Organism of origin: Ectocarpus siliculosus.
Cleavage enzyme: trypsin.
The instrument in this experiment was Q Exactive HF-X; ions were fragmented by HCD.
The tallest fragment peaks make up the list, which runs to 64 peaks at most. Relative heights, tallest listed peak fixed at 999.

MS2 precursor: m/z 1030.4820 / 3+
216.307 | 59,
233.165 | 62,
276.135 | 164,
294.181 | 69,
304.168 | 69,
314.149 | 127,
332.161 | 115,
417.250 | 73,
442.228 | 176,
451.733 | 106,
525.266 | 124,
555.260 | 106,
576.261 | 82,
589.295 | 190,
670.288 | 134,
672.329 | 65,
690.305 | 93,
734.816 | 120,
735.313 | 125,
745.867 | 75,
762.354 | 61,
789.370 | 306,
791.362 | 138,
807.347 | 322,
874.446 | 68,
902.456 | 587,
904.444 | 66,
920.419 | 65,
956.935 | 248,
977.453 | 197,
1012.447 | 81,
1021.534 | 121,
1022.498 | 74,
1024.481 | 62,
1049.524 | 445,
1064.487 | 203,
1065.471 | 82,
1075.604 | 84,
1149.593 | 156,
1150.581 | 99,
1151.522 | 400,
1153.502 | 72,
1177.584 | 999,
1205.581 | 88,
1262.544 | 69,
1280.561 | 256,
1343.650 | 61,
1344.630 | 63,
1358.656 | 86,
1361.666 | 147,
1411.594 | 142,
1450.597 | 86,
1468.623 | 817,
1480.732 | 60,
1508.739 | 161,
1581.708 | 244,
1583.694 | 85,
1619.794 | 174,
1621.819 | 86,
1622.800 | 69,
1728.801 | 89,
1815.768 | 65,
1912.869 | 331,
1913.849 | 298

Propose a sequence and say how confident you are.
{"FRC[Carbamidomethyl]PEVLFQPSFIGMESSGIHDC[Carbamidomethyl]TFK": "very high, 99%"}

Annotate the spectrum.
FQ internal (276.135); y(2) (294.181); PSF-H2O internal (314.149); PSF internal (332.161); b(7)(2+) (451.733); b(8)(2+) (525.266); y(4) (555.260); y(10)(2+) (576.261); b(9)(2+) (589.295); y(5) (670.288); b(11)-H2O(2+) (672.329); b(5) (690.305); y(13)(2+) (734.816); y(13)(2+) isotope (735.313); b(12)-H2O(2+) (745.867); b(6) (789.370); y(14)(2+) (791.362); y(6) (807.347); b(7) (902.456); y(17)(2+) (956.935); y(8) (977.453); y(18)-NH3(2+) (1012.447); a(8) (1021.534); precursor-H2O(3+) (1024.481); b(8) (1049.524); y(9) (1064.487); a(9) (1149.593); y(10) (1151.522); b(9) (1177.584); y(11)-H2O (1262.544); y(11) (1280.561); b(11)-H2O (1343.650); b(11)-NH3 (1344.630); b(11) (1361.666); y(12) (1411.594); y(13)-H2O (1450.597); y(13) (1468.623); b(12) (1508.739); y(14) (1581.708); b(13) (1621.819); y(17) (1912.869)

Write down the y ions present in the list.
y2, y4, y5, y6, y8, y9, y10, y11, y12, y13, y14 and y17.

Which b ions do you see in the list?
b5, b6, b7, b8, b9, b11, b12 and b13.

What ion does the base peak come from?
The ion observed at m/z 1177.584 is b(9). It represents the first 9 residues (FRCPEVLFQ), charge 1+.

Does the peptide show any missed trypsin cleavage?
1, C-terminal to R2.